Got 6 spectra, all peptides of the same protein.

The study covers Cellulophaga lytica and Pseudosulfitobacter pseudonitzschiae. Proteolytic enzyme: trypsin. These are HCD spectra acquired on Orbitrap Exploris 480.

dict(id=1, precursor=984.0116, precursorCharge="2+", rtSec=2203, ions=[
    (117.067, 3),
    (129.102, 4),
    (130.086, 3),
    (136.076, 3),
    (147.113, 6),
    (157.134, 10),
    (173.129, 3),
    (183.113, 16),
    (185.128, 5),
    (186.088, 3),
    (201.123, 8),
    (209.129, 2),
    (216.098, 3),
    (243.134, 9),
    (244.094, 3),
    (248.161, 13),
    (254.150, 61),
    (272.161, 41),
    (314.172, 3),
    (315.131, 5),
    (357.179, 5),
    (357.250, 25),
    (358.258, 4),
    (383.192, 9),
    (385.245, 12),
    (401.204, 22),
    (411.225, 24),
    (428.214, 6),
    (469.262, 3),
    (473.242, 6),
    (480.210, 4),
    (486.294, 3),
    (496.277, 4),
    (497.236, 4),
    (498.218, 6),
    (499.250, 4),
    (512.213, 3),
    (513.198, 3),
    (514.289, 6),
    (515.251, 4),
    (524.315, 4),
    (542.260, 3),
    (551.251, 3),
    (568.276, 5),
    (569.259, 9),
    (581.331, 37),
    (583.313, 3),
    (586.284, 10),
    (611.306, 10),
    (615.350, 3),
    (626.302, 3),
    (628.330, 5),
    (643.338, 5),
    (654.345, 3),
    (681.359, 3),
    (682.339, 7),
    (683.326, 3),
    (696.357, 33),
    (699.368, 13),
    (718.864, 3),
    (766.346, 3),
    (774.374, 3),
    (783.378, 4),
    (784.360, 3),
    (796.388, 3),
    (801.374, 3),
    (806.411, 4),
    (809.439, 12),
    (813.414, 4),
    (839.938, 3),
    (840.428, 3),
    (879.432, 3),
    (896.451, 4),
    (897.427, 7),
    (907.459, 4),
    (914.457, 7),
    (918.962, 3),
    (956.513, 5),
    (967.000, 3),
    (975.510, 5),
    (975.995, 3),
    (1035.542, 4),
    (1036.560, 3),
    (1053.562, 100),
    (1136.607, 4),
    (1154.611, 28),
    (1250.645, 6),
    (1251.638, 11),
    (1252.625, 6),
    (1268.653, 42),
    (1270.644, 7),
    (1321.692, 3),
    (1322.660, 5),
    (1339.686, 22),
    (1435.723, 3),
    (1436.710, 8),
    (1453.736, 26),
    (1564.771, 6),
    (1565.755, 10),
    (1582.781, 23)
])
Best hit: ISAIENANTPFIDGLYTK - firm
Annotated peaks: y1-H2O at 129.102, y1-NH3 at 130.086, immonium Y at 136.076, y1 at 147.113, AI-CO internal at 157.134, a2 at 173.129, b2-H2O at 183.113, AI internal at 185.128, NA internal at 186.088, b2 at 201.123, NT internal at 216.098, IE internal at 243.134, EN internal at 244.094, y2 at 248.161, b3-H2O at 254.150, b3 at 272.161, AIE internal at 314.172, ENA internal at 315.131, IEN internal at 357.179, a4 at 357.250, b4 at 385.245, SAIE internal at 401.204, y3 at 411.225, AIEN internal at 428.214, PFID internal at 473.242, a5 at 486.294, b5-H2O at 496.277, b5 at 514.289, y5 at 581.331, b6-NH3 at 611.306, b6 at 628.330, b7-H2O at 681.359, b7-NH3 at 682.339, y6 at 696.357, b7 at 699.368, y13-NH3^2 at 718.864, y14-NH3^2 at 783.378, b8-NH3 at 796.388, y7 at 809.439, b8 at 813.414, b9-H2O at 896.451, b9-NH3 at 897.427, b9 at 914.457, y17-NH3^2 at 918.962, y8 at 956.513, y9 at 1053.562, y10-H2O at 1136.607, y10 at 1154.611, y11-H2O at 1250.645, y11-NH3 at 1251.638, y11 at 1268.653, y12-H2O at 1321.692, y12-NH3 at 1322.660, y12 at 1339.686, y13-H2O at 1435.723, y13-NH3 at 1436.710, y13 at 1453.736, y14-H2O at 1564.771, y14-NH3 at 1565.755, y14 at 1582.781

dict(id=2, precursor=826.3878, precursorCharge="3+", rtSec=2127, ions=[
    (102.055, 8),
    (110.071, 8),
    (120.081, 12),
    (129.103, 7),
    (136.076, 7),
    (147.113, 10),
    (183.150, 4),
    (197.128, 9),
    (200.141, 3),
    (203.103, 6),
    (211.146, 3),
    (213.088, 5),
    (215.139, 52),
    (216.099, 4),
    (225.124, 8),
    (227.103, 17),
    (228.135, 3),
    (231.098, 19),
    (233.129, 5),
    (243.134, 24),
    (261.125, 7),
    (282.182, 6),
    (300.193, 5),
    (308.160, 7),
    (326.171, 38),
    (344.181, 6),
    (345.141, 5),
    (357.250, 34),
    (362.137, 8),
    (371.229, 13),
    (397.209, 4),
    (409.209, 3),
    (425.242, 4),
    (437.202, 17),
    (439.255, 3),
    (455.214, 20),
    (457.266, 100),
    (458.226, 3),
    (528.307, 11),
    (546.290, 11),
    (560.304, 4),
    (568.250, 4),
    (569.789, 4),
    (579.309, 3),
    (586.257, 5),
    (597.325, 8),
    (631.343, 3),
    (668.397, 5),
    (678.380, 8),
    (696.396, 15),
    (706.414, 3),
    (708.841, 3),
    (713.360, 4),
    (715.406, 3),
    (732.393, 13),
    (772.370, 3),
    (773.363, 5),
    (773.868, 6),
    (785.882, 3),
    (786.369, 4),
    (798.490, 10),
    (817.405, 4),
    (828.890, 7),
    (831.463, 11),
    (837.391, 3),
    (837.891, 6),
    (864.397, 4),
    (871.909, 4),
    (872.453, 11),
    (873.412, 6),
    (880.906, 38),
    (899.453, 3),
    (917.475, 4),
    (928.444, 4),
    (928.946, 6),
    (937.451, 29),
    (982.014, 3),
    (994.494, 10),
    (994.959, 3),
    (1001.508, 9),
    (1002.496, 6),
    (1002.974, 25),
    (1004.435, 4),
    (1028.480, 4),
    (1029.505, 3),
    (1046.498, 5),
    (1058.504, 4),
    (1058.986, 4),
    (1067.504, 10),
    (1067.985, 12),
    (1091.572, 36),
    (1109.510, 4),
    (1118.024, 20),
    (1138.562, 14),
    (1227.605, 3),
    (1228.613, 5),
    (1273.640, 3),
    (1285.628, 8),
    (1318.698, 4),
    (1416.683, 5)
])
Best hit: ELTEMLSQEMFHEYNTHPLK - firm
Annotated peaks: a1 at 102.055, immonium H at 110.071, immonium F at 120.081, y1-H2O at 129.103, immonium Y at 136.076, y1 at 147.113, PL-CO internal at 183.150, TE-CO internal at 203.103, PL internal at 211.146, TE-H2O internal at 213.088, a2 at 215.139, SQ internal at 216.099, b2-H2O at 225.124, TE internal at 231.098, b2 at 243.134, b3-H2O at 326.171, b3 at 344.181, SQE internal at 345.141, y3 at 357.250, TEM internal at 362.137, b4-H2O at 455.214, LSQE internal at 458.226, y9^2 at 569.789, b5-H2O at 586.257, y11^2 at 708.841, y12^2 at 773.363, y12^2 isotope at 773.868, b7-H2O at 786.369, y13-NH3^2 at 828.890, y13^2 at 837.391, y13^2 isotope at 837.891, y14-H2O^2 at 871.909, y7 at 872.453, y14^2 at 880.906, y15-H2O^2 at 928.444, y15-NH3^2 at 928.946, y15^2 at 937.451, y8 at 1001.508, y16^2 at 1002.974, y17-NH3^2 at 1058.986, y17^2 at 1067.504, y18-NH3^2 at 1109.510, y18^2 at 1118.024, y9 at 1138.562, y10 at 1285.628, y11 at 1416.683

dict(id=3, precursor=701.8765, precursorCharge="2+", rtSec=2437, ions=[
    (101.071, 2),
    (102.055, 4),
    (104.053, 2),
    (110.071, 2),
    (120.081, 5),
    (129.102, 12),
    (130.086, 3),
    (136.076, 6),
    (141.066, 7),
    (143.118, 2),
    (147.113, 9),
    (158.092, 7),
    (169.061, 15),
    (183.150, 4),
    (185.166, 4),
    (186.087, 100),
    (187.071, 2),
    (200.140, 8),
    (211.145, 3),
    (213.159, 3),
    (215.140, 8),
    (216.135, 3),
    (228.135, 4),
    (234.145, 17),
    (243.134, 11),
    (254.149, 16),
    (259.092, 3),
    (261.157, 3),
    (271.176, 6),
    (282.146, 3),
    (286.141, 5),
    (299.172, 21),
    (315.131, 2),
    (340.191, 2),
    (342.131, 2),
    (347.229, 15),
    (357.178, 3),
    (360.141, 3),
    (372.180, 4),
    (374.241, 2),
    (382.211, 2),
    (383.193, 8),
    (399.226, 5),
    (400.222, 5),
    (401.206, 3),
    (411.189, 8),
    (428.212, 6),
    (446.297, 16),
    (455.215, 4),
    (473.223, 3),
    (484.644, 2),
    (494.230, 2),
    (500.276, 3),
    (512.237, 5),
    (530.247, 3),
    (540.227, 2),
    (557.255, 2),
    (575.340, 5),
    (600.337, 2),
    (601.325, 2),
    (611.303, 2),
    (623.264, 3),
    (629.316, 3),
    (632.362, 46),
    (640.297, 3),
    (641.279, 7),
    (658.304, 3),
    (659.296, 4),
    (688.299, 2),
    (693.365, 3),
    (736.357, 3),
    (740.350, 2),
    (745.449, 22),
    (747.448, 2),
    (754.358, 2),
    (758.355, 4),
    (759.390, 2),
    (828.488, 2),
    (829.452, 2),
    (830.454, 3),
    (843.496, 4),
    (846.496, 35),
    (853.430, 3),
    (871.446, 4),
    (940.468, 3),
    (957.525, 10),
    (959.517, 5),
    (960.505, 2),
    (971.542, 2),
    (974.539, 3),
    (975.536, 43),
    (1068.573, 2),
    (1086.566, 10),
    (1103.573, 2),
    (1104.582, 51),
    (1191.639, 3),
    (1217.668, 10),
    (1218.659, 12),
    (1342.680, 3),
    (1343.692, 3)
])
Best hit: ANIEETLGEVLSK - firm
Annotated peaks: immonium E at 102.055, y1-H2O at 129.102, y1-NH3 at 130.086, y1 at 147.113, a2 at 158.092, b2-NH3 at 169.061, VL-CO internal at 185.166, b2 at 186.087, GE internal at 187.071, NI-CO internal at 200.140, VL internal at 213.159, TL internal at 215.140, y2-H2O at 216.135, NI internal at 228.135, y2 at 234.145, IE internal at 243.134, EE internal at 259.092, a3 at 271.176, b3-NH3 at 282.146, GEV internal at 286.141, b3 at 299.172, EET-H2O internal at 342.131, y3 at 347.229, NIE internal at 357.178, EET internal at 360.141, IEE internal at 372.180, LGEV internal at 399.226, a4 at 400.222, ETLG internal at 401.206, b4-NH3 at 411.189, b4 at 428.212, y4 at 446.297, IEET internal at 473.223, b5-NH3 at 540.227, b5 at 557.255, y5 at 575.340, y6 at 632.362, b6-H2O at 640.297, b6-NH3 at 641.279, b6 at 658.304, parent-NH3^2 at 693.365, y7 at 745.449, b7-NH3 at 754.358, y8-H2O at 828.488, y8 at 846.496, y9-H2O at 957.525, y9 at 975.536, y10-H2O at 1086.566, y10 at 1104.582, y11 at 1217.668

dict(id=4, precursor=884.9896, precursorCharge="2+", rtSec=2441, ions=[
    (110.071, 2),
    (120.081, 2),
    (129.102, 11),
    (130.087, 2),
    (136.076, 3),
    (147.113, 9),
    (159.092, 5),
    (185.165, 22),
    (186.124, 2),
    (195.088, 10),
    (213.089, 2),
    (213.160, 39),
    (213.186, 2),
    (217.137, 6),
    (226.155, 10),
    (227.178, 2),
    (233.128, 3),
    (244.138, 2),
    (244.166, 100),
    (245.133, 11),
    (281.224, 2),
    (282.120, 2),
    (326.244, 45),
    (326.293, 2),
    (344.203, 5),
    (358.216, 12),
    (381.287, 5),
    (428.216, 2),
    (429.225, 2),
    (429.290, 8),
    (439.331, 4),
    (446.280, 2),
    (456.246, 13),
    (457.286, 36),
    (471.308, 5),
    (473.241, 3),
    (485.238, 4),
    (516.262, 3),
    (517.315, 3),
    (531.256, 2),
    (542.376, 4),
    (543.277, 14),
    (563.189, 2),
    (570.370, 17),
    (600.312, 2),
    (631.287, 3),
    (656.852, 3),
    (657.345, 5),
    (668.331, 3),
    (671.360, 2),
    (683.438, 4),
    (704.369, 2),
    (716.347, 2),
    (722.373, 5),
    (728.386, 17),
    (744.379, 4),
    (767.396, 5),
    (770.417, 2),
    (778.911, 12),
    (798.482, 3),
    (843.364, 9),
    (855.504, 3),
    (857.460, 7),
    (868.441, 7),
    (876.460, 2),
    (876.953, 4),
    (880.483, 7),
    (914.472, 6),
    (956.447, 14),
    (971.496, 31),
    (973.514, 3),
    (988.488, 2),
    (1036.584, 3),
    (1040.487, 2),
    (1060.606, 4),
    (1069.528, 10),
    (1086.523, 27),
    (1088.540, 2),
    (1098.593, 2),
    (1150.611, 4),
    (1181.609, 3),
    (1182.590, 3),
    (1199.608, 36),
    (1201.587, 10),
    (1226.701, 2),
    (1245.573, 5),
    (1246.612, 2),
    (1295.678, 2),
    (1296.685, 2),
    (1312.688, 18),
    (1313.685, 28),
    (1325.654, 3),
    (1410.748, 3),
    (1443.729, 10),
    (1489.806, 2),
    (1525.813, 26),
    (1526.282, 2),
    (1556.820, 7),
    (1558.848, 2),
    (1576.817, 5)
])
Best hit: VILMILDGWGKSPDPK - firm
Annotated peaks: y1-H2O at 129.102, y1-NH3 at 130.087, y1 at 147.113, immonium W at 159.092, a2 at 185.165, GK internal at 186.124, PD internal at 213.089, b2 at 213.160, LM-CO internal at 217.137, y2-H2O at 226.155, IL internal at 227.178, y2 at 244.166, LM internal at 245.133, b3 at 326.244, ILM internal at 358.216, KSPD internal at 428.216, GWGK internal at 429.225, a4 at 429.290, y4 at 456.246, b4 at 457.286, MILD internal at 473.241, a5 at 542.376, y5 at 543.277, b5 at 570.370, y11^2 at 600.312, y12^2 at 656.852, y13^2 at 722.373, y7 at 728.386, y14^2 at 778.911, b7 at 798.482, b8 at 855.504, y8 at 914.472, y9 at 971.496, y10 at 1086.523, b10 at 1098.593, y11-H2O at 1181.609, y11-NH3 at 1182.590, y11 at 1199.608, b11 at 1226.701, y12-NH3 at 1295.678, y12-NH3 isotope at 1296.685, y12 at 1312.688, y12 isotope at 1313.685, y13 at 1443.729, b14 at 1525.813, y14 at 1556.820
Likely also present: GHSSDNITDLTIAWLK (2+, m/z 885.96): b2 at 195.088, b3 at 282.120, y3 at 446.280, y4 at 517.315, y9 at 1060.606, y14 at 1576.817

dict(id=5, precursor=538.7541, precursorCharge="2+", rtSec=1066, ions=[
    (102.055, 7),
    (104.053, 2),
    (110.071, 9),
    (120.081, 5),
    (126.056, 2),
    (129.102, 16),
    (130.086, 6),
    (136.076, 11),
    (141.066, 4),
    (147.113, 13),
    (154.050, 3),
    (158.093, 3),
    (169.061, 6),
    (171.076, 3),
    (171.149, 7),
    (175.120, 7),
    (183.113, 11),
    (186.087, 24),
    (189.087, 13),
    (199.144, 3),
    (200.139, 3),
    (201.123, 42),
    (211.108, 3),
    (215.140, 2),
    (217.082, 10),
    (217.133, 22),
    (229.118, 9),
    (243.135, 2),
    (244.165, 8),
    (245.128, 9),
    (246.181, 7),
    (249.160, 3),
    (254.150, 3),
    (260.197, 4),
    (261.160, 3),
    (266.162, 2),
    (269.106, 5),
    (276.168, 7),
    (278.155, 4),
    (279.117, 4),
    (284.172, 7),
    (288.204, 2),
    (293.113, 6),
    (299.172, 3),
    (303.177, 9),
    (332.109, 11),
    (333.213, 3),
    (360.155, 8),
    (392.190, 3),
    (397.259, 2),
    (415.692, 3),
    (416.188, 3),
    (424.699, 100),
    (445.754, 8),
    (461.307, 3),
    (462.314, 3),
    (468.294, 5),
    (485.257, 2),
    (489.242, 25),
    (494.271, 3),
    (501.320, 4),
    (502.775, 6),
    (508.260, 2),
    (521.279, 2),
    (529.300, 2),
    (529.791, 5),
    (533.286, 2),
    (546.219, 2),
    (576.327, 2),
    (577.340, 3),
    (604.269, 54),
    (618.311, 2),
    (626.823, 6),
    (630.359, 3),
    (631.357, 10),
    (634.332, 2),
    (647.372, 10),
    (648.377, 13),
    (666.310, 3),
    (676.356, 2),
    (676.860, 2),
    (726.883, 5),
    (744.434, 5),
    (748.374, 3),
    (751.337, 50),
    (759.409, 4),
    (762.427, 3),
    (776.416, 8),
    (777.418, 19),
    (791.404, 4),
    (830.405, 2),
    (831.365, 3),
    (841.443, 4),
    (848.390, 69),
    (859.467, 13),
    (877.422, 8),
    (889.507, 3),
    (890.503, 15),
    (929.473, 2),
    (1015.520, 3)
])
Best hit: EVPFDGEQR - firm
Annotated peaks: a1 at 102.055, immonium F at 120.081, y1-NH3 at 158.093, y1 at 175.120, a2 at 201.123, b2-H2O at 211.108, PF-CO internal at 217.133, b2 at 229.118, PF internal at 245.128, y2 at 303.177, PFD internal at 360.155, y7-H2O^2 at 415.692, y7-NH3^2 at 416.188, y7^2 at 424.699, y4 at 489.242, PFDGE internal at 546.219, y5 at 604.269, y6 at 751.337, y7-NH3 at 831.365, y7 at 848.390

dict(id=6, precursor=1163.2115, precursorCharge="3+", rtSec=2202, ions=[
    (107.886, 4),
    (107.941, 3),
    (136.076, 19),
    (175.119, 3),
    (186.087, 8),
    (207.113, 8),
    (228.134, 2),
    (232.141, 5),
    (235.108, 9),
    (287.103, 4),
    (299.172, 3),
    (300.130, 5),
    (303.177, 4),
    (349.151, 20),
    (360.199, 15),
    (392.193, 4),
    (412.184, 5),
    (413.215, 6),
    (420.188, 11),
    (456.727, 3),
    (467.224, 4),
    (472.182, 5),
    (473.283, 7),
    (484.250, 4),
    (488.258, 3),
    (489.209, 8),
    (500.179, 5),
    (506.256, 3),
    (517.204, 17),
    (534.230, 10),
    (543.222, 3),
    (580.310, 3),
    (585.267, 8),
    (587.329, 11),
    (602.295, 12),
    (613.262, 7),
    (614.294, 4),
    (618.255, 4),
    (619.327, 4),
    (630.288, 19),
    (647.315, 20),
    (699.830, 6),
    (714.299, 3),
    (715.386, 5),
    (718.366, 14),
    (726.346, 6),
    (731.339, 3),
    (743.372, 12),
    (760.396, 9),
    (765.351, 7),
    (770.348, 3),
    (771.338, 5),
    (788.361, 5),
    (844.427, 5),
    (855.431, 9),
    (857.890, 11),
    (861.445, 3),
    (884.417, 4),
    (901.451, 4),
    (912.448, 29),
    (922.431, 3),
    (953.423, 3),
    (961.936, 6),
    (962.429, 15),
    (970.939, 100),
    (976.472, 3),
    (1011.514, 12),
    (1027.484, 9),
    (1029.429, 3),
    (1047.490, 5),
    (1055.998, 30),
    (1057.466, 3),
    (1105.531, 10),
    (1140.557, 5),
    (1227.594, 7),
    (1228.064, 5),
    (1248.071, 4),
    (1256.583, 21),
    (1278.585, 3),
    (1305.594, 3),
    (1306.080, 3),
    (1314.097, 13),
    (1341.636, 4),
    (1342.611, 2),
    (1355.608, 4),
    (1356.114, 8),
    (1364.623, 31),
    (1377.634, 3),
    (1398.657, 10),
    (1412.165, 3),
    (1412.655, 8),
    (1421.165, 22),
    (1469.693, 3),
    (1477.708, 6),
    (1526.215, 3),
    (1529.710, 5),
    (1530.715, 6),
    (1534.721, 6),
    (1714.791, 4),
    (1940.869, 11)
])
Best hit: YANANLLTDGMNVGLPEGQMGNSEVGHMNLGAGR - firm
Annotated peaks: immonium Y at 136.076, y1 at 175.119, AN internal at 186.087, a2 at 207.113, NL internal at 228.134, y2 at 232.141, b2 at 235.108, ANL internal at 299.172, NAN internal at 300.130, y3 at 303.177, b3 at 349.151, y4 at 360.199, a4 at 392.193, PEGQ internal at 412.184, NANL internal at 413.215, b4 at 420.188, y9^2 at 456.727, y5 at 473.283, y10^2 at 506.256, b5-NH3 at 517.204, b5 at 534.230, PEGQM internal at 543.222, y6 at 587.329, y12^2 at 614.294, b6-NH3 at 630.288, b6 at 647.315, y14^2 at 699.830, y7 at 718.366, b7-NH3 at 743.372, b7 at 760.396, y15^2 at 765.351, b8-NH3 at 844.427, y8 at 855.431, y17^2 at 857.890, b8 at 861.445, y9 at 912.448, y19-H2O^2 at 961.936, y19-NH3^2 at 962.429, y19^2 at 970.939, b9 at 976.472, y10 at 1011.514, y20^2 at 1027.484, y21-NH3^2 at 1047.490, y21^2 at 1055.998, y22^2 at 1105.531, y11 at 1140.557, y12 at 1227.594, y24^2 at 1228.064, y25-NH3^2 at 1248.071, y25^2 at 1256.583, b12 at 1278.585, y26-NH3^2 at 1305.594, y26^2 at 1314.097, y13 at 1341.636, y27-H2O^2 at 1355.608, y27-NH3^2 at 1356.114, y27^2 at 1364.623, b13 at 1377.634, y14 at 1398.657, y28-H2O^2 at 1412.165, y28-NH3^2 at 1412.655, y28^2 at 1421.165, y29^2 at 1477.708, y30-NH3^2 at 1526.215, y15 at 1529.710, b15-NH3 at 1530.715, y30^2 at 1534.721, y17 at 1714.791, y19 at 1940.869

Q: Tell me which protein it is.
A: 2,3-bisphosphoglycerate-independent phosphoglycerate mutase (gpmI, F0RAR1, Cellulophaga lytica).

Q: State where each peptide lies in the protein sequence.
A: VILMILDGWGKSPDPK (5-20), ISAIENANTPFIDGLYTK (21-38), YANANLLTDGMNVGLPEGQMGNSEVGHMNLGAGR (39-72), ELTEMLSQEMFHEYNTHPLK (265-284), ANIEETLGEVLSK (307-319), EVPFDGEQR (345-353).

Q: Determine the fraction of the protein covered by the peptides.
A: Sequence coverage: 110/505 residues, 22%.